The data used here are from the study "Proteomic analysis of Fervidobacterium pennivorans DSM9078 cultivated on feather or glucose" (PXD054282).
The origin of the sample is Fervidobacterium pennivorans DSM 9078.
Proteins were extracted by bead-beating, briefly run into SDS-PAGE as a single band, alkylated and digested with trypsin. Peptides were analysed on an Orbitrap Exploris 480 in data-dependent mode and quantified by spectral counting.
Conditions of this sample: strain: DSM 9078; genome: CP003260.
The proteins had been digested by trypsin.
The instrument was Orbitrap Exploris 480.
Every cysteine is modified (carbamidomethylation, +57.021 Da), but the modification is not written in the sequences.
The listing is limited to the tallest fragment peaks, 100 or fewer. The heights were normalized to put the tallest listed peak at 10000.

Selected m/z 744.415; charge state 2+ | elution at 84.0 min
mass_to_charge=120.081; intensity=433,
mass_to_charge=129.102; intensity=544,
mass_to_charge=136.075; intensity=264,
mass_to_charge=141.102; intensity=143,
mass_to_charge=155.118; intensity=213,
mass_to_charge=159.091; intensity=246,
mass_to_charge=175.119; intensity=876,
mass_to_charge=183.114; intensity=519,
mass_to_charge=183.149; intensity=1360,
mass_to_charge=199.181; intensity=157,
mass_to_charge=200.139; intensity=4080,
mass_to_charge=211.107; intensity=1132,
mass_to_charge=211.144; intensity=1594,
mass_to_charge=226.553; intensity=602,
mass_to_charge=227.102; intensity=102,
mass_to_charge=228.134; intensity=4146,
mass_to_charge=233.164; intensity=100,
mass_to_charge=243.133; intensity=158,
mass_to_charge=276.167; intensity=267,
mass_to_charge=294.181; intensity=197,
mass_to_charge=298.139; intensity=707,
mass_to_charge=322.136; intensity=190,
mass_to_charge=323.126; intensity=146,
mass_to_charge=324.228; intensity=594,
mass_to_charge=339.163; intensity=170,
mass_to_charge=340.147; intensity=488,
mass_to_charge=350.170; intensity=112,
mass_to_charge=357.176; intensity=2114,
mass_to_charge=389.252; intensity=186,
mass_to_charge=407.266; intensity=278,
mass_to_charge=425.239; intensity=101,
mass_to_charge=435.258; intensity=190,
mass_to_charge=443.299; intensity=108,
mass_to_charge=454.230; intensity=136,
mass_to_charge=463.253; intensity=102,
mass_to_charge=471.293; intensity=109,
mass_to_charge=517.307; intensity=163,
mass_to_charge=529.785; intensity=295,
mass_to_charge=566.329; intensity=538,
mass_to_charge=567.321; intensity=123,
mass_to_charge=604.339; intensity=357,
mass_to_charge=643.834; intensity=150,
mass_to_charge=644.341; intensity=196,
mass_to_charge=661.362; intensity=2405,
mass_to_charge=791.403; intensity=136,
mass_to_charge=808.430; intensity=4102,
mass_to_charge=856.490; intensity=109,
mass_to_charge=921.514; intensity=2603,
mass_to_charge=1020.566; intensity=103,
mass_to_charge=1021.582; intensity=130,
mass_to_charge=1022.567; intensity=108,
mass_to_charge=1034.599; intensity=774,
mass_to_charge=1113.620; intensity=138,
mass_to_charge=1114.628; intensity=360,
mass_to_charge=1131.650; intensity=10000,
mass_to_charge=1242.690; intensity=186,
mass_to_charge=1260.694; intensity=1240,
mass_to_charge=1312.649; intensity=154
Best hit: NLEPLLFGSQITR (low); or NLEPLLFGSQLTR (low)
Mass alone cannot separate the I and L versions.
Precursor neutral mass: 1486.815 Da
Fragment annotation (top candidate): immonium F (120.081) | y1 (175.119) | internal PL-CO (183.149) | a2 (200.139) | b2-NH3 (211.107) | internal PL (211.144) | internal EP (227.102) | b2 (228.134) | internal LE (243.133) | y2 (276.167) | internal PLL (324.228) | b3-H2O (339.163) | b3-NH3 (340.147) | b3 (357.176) | y3 (389.252) | b4 (454.230) | internal PLLF (471.293) | y4 (517.307) | y10++ (566.329) | y5 (604.339) | y6-NH3 (644.341) | y6 (661.362) | y7-NH3 (791.403) | y7 (808.430) | y8 (921.514) | y9 (1034.599) | y10-NH3 (1114.628) | y10 (1131.650) | y11-H2O (1242.690) | y11 (1260.694)